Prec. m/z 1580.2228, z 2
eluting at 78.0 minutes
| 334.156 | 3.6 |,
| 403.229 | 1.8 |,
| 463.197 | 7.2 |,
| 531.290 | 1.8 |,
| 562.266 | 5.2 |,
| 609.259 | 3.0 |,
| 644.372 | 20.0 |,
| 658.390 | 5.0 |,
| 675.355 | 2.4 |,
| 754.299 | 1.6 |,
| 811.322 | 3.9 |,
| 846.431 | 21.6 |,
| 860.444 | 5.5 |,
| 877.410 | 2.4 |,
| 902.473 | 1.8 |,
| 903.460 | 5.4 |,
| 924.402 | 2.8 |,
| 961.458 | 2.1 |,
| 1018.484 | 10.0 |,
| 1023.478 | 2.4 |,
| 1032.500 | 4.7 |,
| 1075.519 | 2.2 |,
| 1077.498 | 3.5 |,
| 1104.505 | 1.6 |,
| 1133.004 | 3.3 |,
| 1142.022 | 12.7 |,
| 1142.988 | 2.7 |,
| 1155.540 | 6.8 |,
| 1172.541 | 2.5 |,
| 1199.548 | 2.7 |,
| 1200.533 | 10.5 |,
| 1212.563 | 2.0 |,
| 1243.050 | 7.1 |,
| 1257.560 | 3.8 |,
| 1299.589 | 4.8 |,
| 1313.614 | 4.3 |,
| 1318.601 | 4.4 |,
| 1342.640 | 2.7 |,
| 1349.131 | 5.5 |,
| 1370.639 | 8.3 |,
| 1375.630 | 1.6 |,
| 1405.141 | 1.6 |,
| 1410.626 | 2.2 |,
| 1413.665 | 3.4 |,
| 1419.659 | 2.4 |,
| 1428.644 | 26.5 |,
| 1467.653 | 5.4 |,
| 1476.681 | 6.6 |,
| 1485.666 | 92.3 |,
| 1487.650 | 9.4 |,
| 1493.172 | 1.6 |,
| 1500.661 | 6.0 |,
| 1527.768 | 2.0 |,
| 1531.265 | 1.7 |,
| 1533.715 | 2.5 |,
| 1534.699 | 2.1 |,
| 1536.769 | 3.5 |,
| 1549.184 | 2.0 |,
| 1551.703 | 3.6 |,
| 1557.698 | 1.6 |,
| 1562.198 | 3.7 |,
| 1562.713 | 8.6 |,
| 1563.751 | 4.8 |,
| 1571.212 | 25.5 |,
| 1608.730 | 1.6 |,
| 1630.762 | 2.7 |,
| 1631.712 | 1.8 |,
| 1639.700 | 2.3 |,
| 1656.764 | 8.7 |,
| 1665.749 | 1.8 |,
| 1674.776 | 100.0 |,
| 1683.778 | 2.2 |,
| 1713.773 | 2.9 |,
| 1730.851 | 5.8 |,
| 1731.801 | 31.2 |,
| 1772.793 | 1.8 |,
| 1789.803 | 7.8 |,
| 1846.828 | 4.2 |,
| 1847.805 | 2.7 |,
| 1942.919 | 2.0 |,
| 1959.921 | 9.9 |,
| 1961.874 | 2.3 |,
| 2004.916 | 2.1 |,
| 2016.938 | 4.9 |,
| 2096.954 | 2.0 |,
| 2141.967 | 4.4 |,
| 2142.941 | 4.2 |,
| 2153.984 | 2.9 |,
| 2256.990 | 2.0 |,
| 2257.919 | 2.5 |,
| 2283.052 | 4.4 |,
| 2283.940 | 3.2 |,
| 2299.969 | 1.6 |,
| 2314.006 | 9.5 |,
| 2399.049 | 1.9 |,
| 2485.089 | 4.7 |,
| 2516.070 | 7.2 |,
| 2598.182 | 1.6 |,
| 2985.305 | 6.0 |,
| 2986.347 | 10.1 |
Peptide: FWEVISDEH[+57.0215]GIDPTGTYHGDSDLQLDR (70%)
Precursor neutral mass: 3158.431 Da
Peaks accounted for: {"403.229": "y3", "531.290": "y4", "644.372": "y5", "846.431": "y7", "961.458": "y8", "1018.484": "y9", "1155.540": "y10", "1318.601": "y11", "1419.659": "y12", "1476.681": "y13", "1674.776": "y15", "1789.803": "y16", "1959.921": "y18", "2153.984": "y19", "1077.498": "y19^2+", "2283.052": "y20", "1142.022": "y20^2+", "1199.548": "y21^2+", "2485.089": "y22", "1243.050": "y22^2+", "2598.182": "y23", "1299.589": "y23^2+", "1349.131": "y24^2+", "1413.665": "y25^2+", "334.156": "b2", "463.197": "b3", "562.266": "b4", "675.355": "b5", "877.410": "b7", "1200.533": "b9", "1257.560": "b10", "1370.639": "b11", "1485.666": "b12", "1683.778": "b14", "2004.916": "b17", "2141.967": "b18", "2314.006": "b20", "2516.070": "b22", "2985.305": "b26", "1493.172": "b26^2+", "1656.764": "y15-H2O", "1772.793": "y16-NH3", "1133.004": "y20-H2O^2+", "1405.141": "y25-NH3^2+", "1467.653": "b12-H2O", "1665.749": "b14-H2O", "1172.541": "a9", "1342.640": "a11", "1571.212": "parent-H2O^2+"}

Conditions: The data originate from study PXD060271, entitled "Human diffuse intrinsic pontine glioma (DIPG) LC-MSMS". The sample originates from Homo sapiens. Conditions of this sample: material: cells; extract: anti-Flag immunoprecipitation. Proteolysis was carried out with trypsin. Measured on Q Exactive HF (HCD).